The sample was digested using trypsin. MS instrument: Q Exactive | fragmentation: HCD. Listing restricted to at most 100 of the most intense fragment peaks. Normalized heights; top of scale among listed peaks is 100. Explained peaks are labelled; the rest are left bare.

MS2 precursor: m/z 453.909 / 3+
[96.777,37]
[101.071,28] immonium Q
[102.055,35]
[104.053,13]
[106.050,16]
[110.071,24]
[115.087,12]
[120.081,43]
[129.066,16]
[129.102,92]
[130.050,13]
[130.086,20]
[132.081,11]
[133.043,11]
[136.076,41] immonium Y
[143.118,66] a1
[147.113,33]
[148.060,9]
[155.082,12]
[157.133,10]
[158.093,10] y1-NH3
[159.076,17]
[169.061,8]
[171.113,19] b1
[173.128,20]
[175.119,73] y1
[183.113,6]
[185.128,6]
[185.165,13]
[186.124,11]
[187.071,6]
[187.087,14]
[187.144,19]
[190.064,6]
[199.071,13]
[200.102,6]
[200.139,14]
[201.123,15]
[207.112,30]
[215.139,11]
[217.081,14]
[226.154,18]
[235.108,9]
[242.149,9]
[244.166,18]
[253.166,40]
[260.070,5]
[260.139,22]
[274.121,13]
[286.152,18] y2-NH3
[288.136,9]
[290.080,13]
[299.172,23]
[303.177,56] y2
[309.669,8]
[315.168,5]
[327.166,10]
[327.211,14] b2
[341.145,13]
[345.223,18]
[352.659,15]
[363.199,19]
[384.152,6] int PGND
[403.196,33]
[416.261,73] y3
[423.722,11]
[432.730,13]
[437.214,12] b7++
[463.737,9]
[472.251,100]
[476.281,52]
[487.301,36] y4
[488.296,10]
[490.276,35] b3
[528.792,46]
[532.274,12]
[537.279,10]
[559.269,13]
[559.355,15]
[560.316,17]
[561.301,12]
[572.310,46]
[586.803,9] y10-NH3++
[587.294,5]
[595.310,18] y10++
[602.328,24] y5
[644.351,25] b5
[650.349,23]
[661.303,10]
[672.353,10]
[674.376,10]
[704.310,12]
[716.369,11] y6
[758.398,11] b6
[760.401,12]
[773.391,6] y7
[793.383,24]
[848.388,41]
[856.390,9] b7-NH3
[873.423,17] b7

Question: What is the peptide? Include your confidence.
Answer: (+57.02)-LRYPGNDAIQR
Conf.: 85%
Close rivals: none close